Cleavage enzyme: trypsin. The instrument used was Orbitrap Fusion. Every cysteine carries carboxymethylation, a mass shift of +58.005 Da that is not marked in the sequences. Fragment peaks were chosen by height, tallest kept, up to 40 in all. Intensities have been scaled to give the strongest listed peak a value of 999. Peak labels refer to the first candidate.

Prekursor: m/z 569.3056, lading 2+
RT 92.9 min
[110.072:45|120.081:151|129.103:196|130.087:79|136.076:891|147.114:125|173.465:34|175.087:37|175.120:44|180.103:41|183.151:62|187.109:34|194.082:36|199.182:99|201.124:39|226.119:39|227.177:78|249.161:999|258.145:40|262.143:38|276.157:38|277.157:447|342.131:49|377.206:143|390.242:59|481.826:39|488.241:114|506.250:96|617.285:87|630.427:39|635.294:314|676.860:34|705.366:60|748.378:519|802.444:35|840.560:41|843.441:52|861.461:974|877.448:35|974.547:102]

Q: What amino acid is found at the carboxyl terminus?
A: K = lysine.

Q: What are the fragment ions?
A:
y1: 147.114
y2: 276.157
y3: 377.206
y4: 506.250
y5: 635.294
y6: 748.378
y7: 861.461
y8: 974.547
b2: 277.157
b3: 390.242
y1-H2O: 129.103
y1-NH3: 130.087
y2-H2O: 258.145
y4-H2O: 488.241
y5-H2O: 617.285
a2: 249.161
internal LL-CO: 199.182
internal LL: 227.177
immonium Y: 136.076

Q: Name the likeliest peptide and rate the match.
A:
  YLLLEETEK - near certain, 99%

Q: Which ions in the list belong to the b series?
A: b2 and b3.

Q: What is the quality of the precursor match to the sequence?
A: m/z (calc) = 569.3055; error = +0.1 ppm.

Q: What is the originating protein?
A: Protein MTSS 1 (MTSS1, O43312), residues 173 to 181; number of other genes with the same peptide: 1.

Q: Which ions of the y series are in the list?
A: y1, y2, y3, y4, y5, y6, y7 and y8.